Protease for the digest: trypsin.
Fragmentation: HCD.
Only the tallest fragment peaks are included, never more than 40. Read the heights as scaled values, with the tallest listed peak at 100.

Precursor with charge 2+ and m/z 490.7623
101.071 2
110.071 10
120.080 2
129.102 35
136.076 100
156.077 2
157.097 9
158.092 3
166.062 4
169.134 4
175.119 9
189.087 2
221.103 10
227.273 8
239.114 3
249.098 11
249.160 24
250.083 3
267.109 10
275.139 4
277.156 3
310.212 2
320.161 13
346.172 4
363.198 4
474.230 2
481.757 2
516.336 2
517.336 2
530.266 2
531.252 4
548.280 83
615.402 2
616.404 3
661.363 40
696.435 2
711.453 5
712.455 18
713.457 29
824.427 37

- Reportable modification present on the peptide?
  No.

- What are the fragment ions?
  [(175.119, "y1"), (363.198, "y3"), (548.280, "y5"), (661.363, "y6"), (824.427, "y7"), (157.097, "b2"), (320.161, "b3"), (158.092, "y1-NH3"), (346.172, "y3-NH3"), (474.230, "y4-NH3"), (530.266, "y5-H2O"), (531.252, "y5-NH3"), (129.102, "a2"), (481.757, "precursor-H2O²⁺"), (189.087, "internal ST"), (249.160, "internal YI-CO"), (277.156, "internal YI"), (101.071, "imm Q"), (136.076, "imm Y")]

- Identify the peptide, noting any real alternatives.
  GVYIGQSTR
How sure: 0.99

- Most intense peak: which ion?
  Ion: imm Y. m/z: 136.076. Corresponds to the immonium ion of tyrosine.

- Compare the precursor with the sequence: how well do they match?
  theoretical_mz=490.7616; error=+1.4 ppm.